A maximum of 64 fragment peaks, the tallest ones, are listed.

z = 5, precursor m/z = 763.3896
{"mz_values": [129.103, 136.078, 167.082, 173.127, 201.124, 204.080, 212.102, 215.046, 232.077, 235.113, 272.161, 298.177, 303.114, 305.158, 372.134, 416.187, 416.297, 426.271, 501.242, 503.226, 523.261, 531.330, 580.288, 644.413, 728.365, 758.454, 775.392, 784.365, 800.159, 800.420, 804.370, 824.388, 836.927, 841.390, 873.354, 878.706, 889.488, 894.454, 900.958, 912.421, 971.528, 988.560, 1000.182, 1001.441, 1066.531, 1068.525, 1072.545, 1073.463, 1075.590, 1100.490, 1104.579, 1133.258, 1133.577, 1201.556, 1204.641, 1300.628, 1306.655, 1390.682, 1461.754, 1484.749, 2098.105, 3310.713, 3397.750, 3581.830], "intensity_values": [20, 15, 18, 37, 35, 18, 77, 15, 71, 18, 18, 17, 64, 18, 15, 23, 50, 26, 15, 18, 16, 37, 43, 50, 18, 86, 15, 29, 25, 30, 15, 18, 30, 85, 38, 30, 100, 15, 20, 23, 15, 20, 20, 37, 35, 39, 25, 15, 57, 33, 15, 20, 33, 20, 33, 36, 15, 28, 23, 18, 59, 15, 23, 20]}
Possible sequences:
1) AC[Carbamidomethyl]ALSIAESC[Carbamidomethyl]RPGDKVPSIKPNAGEESVMNLDKLR: 0.99
Theoretical neutral mass: 3811.9019 Da; Backbone bonds with an ion: 18 of 34; Order not shown by the fragments: A1-C2, A7-V16, P17-I19, P21-N22, G24-E25, K33-R35
Fragment annotation:
- 889.488: y7+
- 758.454: y6+
- 212.102: int PN
- 232.077: b2+
- 303.114: b3+
- 2098.105: y19+
- 1075.590: y9+
- 416.297: y3+
- 644.413: y5+
- 531.330: y4+
- 1066.531: y29+++
- 201.124: int LS
- 1204.641: y10+
- 836.927: y15++
- 1390.682: y12+
- 426.271: int PSIK
- 1461.754: y13+
- 3397.750: y31+
- 900.958: y16++
- 1133.258: y31+++
- 988.560: y8+
- 1201.556: b11-H2O+
- 3581.830: y33+
- 204.080: a2+
- 272.161: int ALS
- 503.226: b5+
- 298.177: int PSI
- 971.528: y8-NH3+
- 3310.713: y30+

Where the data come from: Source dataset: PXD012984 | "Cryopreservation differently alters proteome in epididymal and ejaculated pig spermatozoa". Species of origin: Sus scrofa domesticus. Experimental condition: material: spermatozoa. The proteins were cleaved with trypsin. Data were collected on TripleTOF 5600.